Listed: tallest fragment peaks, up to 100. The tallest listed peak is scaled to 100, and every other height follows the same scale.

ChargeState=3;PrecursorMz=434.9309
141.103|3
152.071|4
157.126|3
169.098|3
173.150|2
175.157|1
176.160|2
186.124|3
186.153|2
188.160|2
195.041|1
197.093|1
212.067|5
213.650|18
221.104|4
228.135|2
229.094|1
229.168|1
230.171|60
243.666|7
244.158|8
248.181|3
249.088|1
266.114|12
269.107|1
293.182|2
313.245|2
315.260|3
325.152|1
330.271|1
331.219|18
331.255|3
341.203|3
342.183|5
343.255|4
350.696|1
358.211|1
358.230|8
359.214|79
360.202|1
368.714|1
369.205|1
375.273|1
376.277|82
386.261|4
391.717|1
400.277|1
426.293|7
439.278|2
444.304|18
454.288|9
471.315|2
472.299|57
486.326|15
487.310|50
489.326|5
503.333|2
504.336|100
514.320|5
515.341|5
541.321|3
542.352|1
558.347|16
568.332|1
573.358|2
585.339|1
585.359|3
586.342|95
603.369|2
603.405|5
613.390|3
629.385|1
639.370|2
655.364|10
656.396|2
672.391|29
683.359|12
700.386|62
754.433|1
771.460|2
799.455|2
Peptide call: [TMT6plex]-ELNNVQK[TMT6plex]
Estimated probability: 99%
Modified residues: a TMT 6/10/11-plex tag on the N-terminus and a TMT 6/10/11-plex tag on K7
Chemical formula: C51[13C]8H101N13[15N]2O17
Calculated monoisotopic mass: 1301.7709 Da
Precursor mass error: -0.0 ppm
Matched intensity: 79%
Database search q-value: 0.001
Source protein: Muscle-specific protein 300 kDa (Msp300, M9MRD1)
Protein positions: 2974-2980
Taxon: Drosophila melanogaster
Annotation: 228.14 is int(LN); 229.09 is int(NN); 230.17 is cleaved tag; 244.16 is y2-NH3^2+; 331.22 is a1; 359.21 is b1; 376.28 is y1; 444.30 is a2; 454.29 is b2-H2O; 472.30 is b2; 486.33 is y2-H2O; 487.31 is y2-NH3; 504.34 is y2; 558.35 is a3; 568.33 is b3-H2O; 586.34 is b3; 603.41 is y3; 672.39 is a4; 683.36 is b4-NH3; 700.39 is b4; 771.46 is a5; 799.46 is b5

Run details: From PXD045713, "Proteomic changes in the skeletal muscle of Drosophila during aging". The material is from Drosophila melanogaster. Sample conditions: run type: fraction series; strain: w1118; material: thorax (skeletal muscle), male; mixed conditions: age 1 week and 8 weeks; fraction: 15. Digestion: trypsin. Tandem mass spectra were obtained on Orbitrap Fusion by means of HCD fragmentation.